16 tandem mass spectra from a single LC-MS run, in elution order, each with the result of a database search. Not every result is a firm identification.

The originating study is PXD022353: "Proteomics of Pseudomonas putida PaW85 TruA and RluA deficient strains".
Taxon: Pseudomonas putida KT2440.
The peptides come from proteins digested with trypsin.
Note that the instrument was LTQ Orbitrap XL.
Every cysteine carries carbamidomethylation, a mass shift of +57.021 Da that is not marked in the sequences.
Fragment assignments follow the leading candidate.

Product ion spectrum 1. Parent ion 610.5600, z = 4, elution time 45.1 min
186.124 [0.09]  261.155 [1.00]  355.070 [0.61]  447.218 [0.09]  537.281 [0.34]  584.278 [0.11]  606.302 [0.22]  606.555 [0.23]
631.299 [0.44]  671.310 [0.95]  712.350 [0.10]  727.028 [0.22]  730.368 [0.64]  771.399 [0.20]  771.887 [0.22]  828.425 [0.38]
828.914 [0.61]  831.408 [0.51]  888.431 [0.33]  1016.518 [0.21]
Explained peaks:
internal-GK 186.12
y2 261.16
y4 447.22
b10^2+ 537.28
y5 584.28
precursor-17^4+ 606.30
precursor-17^4+ isotope 606.56
b5 631.30
y6 671.31
y14^2+ 712.35
b21^3+ 727.03
b6 730.37
b15^2+ 771.40
b16^2+ 828.43
b7 831.41
b8 888.43
b9 1016.52
Likeliest peptide: SRVCQVTGKGPVTGNNISHAN[Deamidated]NK
Confidence: 0.90
Other candidates: SRVCQVTGKGPVTGNNISHANN[Deamidated]K, probability 0.05
Modifications: deamidation on N21
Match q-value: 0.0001

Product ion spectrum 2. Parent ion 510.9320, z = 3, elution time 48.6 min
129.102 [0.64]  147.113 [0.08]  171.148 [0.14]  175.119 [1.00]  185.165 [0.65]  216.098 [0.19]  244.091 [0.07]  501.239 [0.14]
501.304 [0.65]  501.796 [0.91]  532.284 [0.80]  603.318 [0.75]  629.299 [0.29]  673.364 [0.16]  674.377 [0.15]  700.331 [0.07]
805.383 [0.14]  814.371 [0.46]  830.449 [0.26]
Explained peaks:
y1 175.12
internal-SQ 216.10
internal-DQ 244.09
b5 501.24
y5 532.28
y6 603.32
b6 629.30
b7 700.33
b8 814.37
y8 830.45
Likeliest peptide: RSAADQANLASQAAR selected as M+1
Confidence: 0.99
Modifications: none
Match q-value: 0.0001

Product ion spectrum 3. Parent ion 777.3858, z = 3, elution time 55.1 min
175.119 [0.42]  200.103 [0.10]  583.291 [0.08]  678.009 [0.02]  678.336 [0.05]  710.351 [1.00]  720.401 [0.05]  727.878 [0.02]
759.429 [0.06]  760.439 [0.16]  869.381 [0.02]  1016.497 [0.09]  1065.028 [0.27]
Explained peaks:
y1 175.12
b2 200.10
y10^2+ 583.29
y20^3+ 710.35
y7 869.38
y19^2+ 1016.50
y20^2+ 1065.03
Likeliest peptide: AQPPGQGDLVAEPAKHGEEQNR selected as M+2
Confidence: 0.60

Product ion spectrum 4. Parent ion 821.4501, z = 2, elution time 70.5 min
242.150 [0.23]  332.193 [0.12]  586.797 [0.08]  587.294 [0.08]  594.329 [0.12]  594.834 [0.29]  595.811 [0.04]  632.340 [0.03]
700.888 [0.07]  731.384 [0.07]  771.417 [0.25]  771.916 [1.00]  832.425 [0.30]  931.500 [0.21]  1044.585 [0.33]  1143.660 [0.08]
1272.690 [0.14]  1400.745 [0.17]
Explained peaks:
b2 242.15
y4 332.19
y14^2+ 700.89
y8 731.38
y9 832.43
y10 931.50
y11 1044.59
y12 1143.66
y13 1272.69
y14 1400.75
Likeliest peptide: IQQEVLVTAGRN[Deamidated]GGAK
Confidence: 0.95
Modifications: deamidation on N12
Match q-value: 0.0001

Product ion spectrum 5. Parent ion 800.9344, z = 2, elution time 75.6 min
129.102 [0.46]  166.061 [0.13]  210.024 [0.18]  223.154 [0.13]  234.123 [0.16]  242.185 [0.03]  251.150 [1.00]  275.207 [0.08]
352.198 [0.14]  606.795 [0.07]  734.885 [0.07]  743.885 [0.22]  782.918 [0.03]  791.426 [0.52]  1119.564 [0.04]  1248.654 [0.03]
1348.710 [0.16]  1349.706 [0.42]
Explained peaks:
y1-18 129.10
a2 223.15
internal-LK 242.19
b2 251.15
y2 275.21
b3 352.20
precursor-17^2+ 791.43
y9 1119.56
y11 1348.71
y11 isotope 1349.71
Likeliest peptide: LHTKDNLMEELKK selected as M+2
Confidence: 0.90
Modifications: none
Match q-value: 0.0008

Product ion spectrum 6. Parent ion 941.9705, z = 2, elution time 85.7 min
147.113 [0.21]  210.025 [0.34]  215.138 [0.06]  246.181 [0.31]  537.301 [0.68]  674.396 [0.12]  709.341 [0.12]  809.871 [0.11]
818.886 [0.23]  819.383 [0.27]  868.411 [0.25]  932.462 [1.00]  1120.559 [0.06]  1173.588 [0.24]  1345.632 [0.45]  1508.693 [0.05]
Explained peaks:
y1 147.11
a2 215.14
y2 246.18
y4 537.30
b5 674.40
y6 709.34
b14-18^2+ 809.87
b14^2+ 818.89
b14^2+ isotope 819.38
b15^2+ 868.41
precursor-18^2+ 932.46
b10 1173.59
b12 1345.63
b13 1508.69
Likeliest peptide: EIKFRPGTEDGDYQVK selected as M+1
Confidence: 0.90
Modifications: none
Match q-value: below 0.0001

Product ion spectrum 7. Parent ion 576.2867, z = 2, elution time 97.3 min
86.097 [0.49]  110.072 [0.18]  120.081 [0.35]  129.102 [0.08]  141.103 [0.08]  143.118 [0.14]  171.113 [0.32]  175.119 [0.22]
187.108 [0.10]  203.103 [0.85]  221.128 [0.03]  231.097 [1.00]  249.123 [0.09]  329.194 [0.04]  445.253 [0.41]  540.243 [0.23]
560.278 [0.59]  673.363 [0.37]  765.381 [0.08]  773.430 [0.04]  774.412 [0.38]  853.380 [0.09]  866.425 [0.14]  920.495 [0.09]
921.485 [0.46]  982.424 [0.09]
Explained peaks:
immonium L/I 86.10
immonium F 120.08
y1 175.12
a2 203.10
internal-FT-28 221.13
b2 231.10
internal-FT 249.12
y4 445.25
y5 560.28
y6 673.36
y7 774.41
y8 921.49
Likeliest peptide: TEFTLN[Deamidated]AQAR
Confidence: 0.98
Modifications: deamidation on N6
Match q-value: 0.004

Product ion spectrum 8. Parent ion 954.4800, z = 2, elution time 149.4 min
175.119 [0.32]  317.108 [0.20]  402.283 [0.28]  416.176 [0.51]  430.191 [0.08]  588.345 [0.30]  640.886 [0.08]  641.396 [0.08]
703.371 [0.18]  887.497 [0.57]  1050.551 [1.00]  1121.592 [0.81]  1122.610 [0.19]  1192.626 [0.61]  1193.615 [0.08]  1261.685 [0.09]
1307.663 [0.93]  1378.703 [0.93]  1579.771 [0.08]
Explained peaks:
y1 175.12
internal-SND 317.11
y3 402.28
b4 416.18
internal-SNDL 430.19
y5 588.35
y6 703.37
y8 887.50
y9 1050.55
y10 1121.59
y11 1192.63
y12 1307.66
y13 1378.70
Likeliest peptide: VSNDLADAAYALDADKVR selected as M+1
Confidence: 0.99
Modifications: none
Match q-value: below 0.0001

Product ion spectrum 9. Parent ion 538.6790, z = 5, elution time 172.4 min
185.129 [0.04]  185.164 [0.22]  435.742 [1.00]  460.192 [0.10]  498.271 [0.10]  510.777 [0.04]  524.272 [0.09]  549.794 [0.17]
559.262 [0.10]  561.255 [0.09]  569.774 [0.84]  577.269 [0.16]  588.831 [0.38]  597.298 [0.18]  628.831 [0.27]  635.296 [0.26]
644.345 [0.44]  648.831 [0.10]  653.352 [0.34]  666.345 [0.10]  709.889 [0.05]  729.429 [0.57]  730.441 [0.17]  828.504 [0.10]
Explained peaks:
b2 185.13
b9-17^2+ 561.26
b9^2+ 569.77
y11^2+ 588.83
b10^2+ 635.30
y12-18^2+ 644.35
y12^2+ 653.35
y13^2+ 709.89
y6 729.43
y7 828.50
Likeliest peptide: IAWKHDVQCMIEGPGHVPMQLIK selected as M+2
Confidence: 0.90
Modifications: only the fixed ones
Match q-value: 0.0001

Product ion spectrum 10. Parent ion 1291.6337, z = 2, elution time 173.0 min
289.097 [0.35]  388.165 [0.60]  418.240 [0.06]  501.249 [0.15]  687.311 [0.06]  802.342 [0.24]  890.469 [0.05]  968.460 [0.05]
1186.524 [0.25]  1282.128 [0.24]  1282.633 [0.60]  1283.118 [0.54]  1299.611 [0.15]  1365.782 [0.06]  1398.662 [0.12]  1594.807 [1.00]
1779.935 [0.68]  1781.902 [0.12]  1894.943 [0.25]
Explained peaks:
b2 289.10
b3 388.17
y4 418.24
b4 501.25
b6 687.31
b7 802.34
y17^2+ 890.47
y9 968.46
y11 1186.52
precursor-18^2+ 1282.13
b12 1282.63
y12 1299.61
y13 1398.66
y15 1594.81
y17 1779.94
y18 1894.94
Likeliest peptide: CQVLGEN[Deamidated]GKPVVLSMGCYGIGVSR selected as M+1
Confidence: 0.90
Modifications: deamidation on N7

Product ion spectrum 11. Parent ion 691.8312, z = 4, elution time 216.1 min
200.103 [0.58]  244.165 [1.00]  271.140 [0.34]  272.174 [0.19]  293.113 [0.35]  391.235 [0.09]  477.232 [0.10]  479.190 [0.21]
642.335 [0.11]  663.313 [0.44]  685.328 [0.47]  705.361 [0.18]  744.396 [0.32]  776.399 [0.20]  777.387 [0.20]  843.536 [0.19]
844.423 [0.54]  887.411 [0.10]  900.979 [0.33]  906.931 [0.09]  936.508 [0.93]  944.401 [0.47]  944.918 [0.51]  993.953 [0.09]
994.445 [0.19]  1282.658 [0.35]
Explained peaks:
y2 244.17
y3 391.24
b4 477.23
internal-YEW 479.19
b5 663.31
y6 705.36
b6 776.40
y17^2+ 993.95
y11 1282.66
Likeliest peptide: ALYEWIVDNDCTPHMLVNAEFPK selected as M+2
Confidence: 0.55
Other candidates: ALYEWIVDN[Deamidated]DCTPHMLVNAEFPK selected as M+1, probability 0.30

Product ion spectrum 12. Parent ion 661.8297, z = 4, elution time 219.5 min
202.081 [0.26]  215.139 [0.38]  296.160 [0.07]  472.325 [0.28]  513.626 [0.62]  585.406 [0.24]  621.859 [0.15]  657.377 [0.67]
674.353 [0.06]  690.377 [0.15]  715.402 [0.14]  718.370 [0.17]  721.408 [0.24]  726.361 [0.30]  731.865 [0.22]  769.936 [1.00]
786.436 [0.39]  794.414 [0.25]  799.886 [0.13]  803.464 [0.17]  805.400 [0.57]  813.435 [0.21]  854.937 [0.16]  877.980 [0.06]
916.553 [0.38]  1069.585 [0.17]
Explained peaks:
b2 202.08
y12^2+ 674.35
y6 690.38
y13^2+ 731.87
y7-17 786.44
y7 803.46
y14^2+ 805.40
y15^2+ 854.94
y8 916.55
Likeliest peptide: SNLGDYATLVFDCDGVLLDSNKVK selected as M+1
Confidence: 0.90
Modifications: only the fixed ones
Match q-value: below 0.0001

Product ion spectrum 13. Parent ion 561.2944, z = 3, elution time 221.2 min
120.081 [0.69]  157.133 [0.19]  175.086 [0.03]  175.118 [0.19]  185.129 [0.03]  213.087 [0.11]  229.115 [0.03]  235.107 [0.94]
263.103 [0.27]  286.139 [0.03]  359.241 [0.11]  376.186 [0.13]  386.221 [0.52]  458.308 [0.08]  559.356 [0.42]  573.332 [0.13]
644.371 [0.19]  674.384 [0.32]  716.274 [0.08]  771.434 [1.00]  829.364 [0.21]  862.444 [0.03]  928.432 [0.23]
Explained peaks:
immonium F 120.08
internal-IA-28 157.13
y1 175.12
internal-IA 185.13
internal-PD 213.09
internal-FS 235.11
internal-DF 263.10
b3 286.14
y3 359.24
y7^2+ 386.22
y5 559.36
y6 674.38
y7 771.43
Likeliest peptide: VADFSFELPDSLIAR selected as M+2
Confidence: 0.90
Modifications: none
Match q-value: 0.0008

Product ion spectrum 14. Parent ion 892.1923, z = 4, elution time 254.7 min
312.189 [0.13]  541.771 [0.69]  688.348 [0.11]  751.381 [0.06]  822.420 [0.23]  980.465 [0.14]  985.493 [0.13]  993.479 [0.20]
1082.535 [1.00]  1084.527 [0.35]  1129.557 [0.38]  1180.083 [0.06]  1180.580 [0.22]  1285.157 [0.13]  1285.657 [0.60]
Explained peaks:
internal-PIT 312.19
y10^2+ 541.77
y7 751.38
y8 822.42
y9 985.49
y10 1082.54
y20^2+ 1129.56
y21^2+ 1180.08
y21^2+ isotope 1180.58
y23^2+ 1285.16
y23^2+ isotope 1285.66
Likeliest peptide: LLGSDDVYMPITPMFHVHAWGIPYAATLMGMK selected as M+3
Confidence: 0.60

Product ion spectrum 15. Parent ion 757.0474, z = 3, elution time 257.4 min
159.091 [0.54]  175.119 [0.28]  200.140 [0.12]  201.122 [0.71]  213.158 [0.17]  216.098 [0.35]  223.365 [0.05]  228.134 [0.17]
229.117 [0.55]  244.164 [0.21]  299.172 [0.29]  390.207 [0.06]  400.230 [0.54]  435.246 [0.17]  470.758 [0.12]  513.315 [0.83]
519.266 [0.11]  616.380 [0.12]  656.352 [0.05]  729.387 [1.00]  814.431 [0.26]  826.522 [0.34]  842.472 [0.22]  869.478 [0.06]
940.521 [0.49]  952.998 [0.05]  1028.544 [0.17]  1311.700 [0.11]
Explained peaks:
immonium W 159.09
y1 175.12
internal-DL-28 201.12
internal-LV 213.16
b2 216.10
internal-DL 229.12
y3 400.23
y4 513.32
b7 729.39
y7 842.47
y8 1028.54
Likeliest peptide: SQMGLVLMESYWITDLPQR selected as M+2
Confidence: 0.65
Other candidates: SQMGLVLMESYWLTDLPQR selected as M+2, probability 0.25

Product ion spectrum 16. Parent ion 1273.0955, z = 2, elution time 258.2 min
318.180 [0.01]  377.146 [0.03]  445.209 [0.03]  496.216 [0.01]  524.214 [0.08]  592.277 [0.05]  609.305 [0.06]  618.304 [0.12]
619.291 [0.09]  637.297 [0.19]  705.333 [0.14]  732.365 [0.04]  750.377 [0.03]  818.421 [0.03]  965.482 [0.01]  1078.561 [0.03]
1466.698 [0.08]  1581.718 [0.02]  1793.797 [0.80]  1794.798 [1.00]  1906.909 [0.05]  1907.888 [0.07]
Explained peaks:
internal-GFL 318.18
b4 377.15
a5 496.22
b5 524.21
a6 609.31
y5 618.30
b6-18 619.29
b6 637.30
y6 705.33
b7-18 732.37
b7 750.38
y7 818.42
y8 965.48
y9 1078.56
y13 1466.70
y14 1581.72
y16 1793.80
y16 isotope 1794.80
y17 1906.91
b18-18 1907.89
Likeliest peptide: DGFGFLIPDDGSEDLFLSPSQMR selected as M+2
Confidence: 0.75
Other candidates: DGFGFLIPDDGSEDLFLSPAQM[Oxidation]R selected as M+2, probability 0.25